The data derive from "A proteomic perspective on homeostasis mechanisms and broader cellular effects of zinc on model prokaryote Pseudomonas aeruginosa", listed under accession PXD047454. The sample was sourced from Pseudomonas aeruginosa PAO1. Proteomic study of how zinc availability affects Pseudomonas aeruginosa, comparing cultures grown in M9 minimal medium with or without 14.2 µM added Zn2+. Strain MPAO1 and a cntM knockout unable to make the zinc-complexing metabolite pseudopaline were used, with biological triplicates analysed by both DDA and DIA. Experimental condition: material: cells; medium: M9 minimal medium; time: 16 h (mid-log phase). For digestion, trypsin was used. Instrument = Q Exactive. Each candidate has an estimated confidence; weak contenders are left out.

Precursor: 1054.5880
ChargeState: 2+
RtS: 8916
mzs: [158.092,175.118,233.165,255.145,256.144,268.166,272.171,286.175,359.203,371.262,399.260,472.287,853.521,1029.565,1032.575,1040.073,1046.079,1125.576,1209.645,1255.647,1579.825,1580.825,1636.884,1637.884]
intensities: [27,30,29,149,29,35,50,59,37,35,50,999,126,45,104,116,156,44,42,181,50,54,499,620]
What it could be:
* IATLLGQRPEELTVDLSPR	high, 90%
Mods: none; Monoisotopic mass: 2107.1637 Da; Bonds covered: 7 of 18; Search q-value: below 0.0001; Protein match: Multidrug efflux outer membrane protein OprN (oprN, Q9I0Y7); Position in protein: 251-269; Precursor neutral mass: 2107.161 Da; Order taken from the database: I1-T3, L5-R8, P9-D15
Peak assignments:
158.092,y1-17
175.118,y1
255.145,y2-17
268.166,b3-18
272.171,y2
286.175,b3
359.203,y3
371.262,a4
399.260,b4
472.287,y4
853.521,b8
1046.079,p-17(2+)
1255.647,y11
1636.884,b15
1637.884,b15+i